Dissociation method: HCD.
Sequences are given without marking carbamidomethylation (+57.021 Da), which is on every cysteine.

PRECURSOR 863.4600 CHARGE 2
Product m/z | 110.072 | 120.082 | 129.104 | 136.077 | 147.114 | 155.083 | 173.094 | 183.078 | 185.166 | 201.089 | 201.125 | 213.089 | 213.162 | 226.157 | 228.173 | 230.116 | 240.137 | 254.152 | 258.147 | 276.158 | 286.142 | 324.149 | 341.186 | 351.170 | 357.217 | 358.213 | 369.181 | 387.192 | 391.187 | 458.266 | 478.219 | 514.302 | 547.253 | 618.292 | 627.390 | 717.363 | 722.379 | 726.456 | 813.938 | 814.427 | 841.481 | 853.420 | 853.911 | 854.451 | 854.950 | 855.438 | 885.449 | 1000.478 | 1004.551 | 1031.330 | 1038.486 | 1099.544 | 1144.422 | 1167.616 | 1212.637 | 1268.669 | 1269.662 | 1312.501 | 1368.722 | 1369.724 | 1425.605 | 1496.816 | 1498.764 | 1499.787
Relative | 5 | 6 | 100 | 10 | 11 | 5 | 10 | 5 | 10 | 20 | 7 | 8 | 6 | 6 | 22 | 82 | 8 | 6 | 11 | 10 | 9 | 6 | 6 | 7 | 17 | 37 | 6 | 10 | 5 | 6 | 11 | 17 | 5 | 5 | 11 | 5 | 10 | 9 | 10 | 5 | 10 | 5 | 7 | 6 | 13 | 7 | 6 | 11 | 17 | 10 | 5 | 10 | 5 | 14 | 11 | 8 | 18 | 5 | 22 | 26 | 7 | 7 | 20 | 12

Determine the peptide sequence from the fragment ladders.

The precursor's neutral mass is 1724.905 Da, given m/z 863.4600 and charge 2+.

y series from the C-terminal end, starting value H2O + H+ (19.018):
y2 230.116: +211.098 = a gap that fits N + P (order open)
y3 358.213: +128.097 = K
y ion 514.302: +156.089 = a gap that fits R, or G + V (order open)
y ion 627.390: +113.088 = L/I
y ion 726.456: +99.066 = V
y ion 841.481: +115.025 = D
y ion 1004.551: +163.070 = Y
y ion 1167.616: +163.065 = Y
y ion 1268.669: +101.053 = T
y ion 1369.724: +101.055 = T
y ion 1498.764: +129.040 = E
Remaining mass between the last y ion and MH+: 227.15 = a gap that fits A + R, or K + V (order open)

b ions, from the N-terminus, starting at a proton (1.007):
b2 228.173: +227.166 = a gap that fits K + V (order open)
b3 357.217: +129.044 = E
b4 458.266: +101.049 = T
b6 722.379: +264.113 = a gap that fits T + Y (order open)
b7 885.449: +163.070 = Y
b8 1000.478: +115.029 = D
b9 1099.544: +99.066 = V
b10 1212.637: +113.093 = L/I
b11 1269.662: +57.025 = G
b12 1368.722: +99.060 = V
b13 1496.816: +128.094 = K
How far from the last b ion to MH+ minus water? 211.09 = a gap that fits N + P (order open)

Reading, N- to C-terminus: {227.166}ETTYYDVLGVK{211.098} (unresolved stretches are given as masses). Mass does not tell L from I, so L stands for either.

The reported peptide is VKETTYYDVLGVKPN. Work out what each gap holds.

227.166: VK, 227.163 by calculation
211.098: PN, 211.096 by calculation
Whole peptide: calculated 1724.899 Da, measured 1724.905.

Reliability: 99%
Ions assigned:
230.12 → y(2)
358.21 → y(3)
1369.72 → y(12)
228.17 → b(2)
1368.72 → b(12)
1498.76 → y(13)
1269.66 → b(11)
357.22 → b(3)
514.30 → y(5)
1004.55 → y(9)
1167.62 → y(10)
854.95 → prec-NH3²⁺
1000.48 → b(8)
627.39 → y(6)
1212.64 → b(10)
258.15 → internal-KE
136.08 → immonium Y
841.48 → y(8)
813.94 → y(14)²⁺
722.38 → b(6)
185.17 → internal-VL-CO
1099.54 → b(9)
726.46 → y(7)
213.09 → y(2)-NH3
1268.67 → y(11)
240.14 → internal-KE-H2O
1496.82 → b(13)
885.45 → b(7)
854.45 → prec-H2O²⁺
341.19 → y(3)-NH3
213.16 → internal-VL
458.27 → b(4)
226.16 → internal-KP